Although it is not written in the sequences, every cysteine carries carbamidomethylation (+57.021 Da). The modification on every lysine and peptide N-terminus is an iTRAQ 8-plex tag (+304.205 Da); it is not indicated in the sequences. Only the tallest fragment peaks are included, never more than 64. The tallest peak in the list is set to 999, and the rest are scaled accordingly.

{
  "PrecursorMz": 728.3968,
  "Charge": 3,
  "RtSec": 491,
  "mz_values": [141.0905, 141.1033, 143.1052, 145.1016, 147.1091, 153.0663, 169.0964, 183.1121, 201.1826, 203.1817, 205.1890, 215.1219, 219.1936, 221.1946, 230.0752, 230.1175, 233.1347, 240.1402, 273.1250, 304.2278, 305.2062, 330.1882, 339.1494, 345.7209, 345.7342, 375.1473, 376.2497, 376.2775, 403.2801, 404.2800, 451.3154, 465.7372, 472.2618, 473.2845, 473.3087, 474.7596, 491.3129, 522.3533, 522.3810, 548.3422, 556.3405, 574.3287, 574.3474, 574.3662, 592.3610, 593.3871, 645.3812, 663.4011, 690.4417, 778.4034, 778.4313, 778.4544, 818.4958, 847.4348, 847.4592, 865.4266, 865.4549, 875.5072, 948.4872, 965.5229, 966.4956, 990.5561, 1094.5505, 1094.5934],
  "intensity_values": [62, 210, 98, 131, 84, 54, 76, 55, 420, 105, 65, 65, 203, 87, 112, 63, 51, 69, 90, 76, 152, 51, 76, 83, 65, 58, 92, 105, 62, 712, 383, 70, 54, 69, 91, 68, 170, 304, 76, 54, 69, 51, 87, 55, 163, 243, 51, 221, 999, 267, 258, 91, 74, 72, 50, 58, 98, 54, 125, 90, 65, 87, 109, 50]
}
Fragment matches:
- 141.10: AP-CO internal
- 169.10: AP internal
- 230.08: DGG internal
- 345.72: y4^2
- 375.15: STAD internal
- 404.28: b1
- 451.32: y1
- 473.31: b2-H2O
- 491.31: b2
- 522.35: y2
- 574.35: b3-H2O
- 592.36: b3
- 593.39: y3
- 645.38: b4-H2O
- 663.40: b4
- 690.44: y4
- 778.43: b5
- 818.50: y6
- 847.43: b6-H2O
- 865.45: b6
- 948.49: b7-H2O
- 966.50: b7
- 990.56: y8
- 1094.55: b8
Proposed peptides:
1. VSTADSTQVDGGAPAAK, probability 99%
Formula: C78[13C]14H155N25[15N]2O33
Monoisotopic mass: 2182.1691 Da
Error: -0.2 ppm
Intensity explained: 57%
Bond coverage: 14 of 16
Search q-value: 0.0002
Taxon: Rattus norvegicus
Observed mass: 2182.169 Da
Order taken from the database: D10-G11, G12-A13

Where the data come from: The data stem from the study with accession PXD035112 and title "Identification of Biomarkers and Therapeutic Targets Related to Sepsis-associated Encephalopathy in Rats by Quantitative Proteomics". Origin (species): Rattus norvegicus. Experimental condition: strain: Sprague-Dawley; material: whole brain tissue; time: 24 h after surgery; mixed groups: cecal ligation and puncture sepsis and sham surgery. The proteins underwent trypsin digestion. The measurements were made on TripleTOF 5600.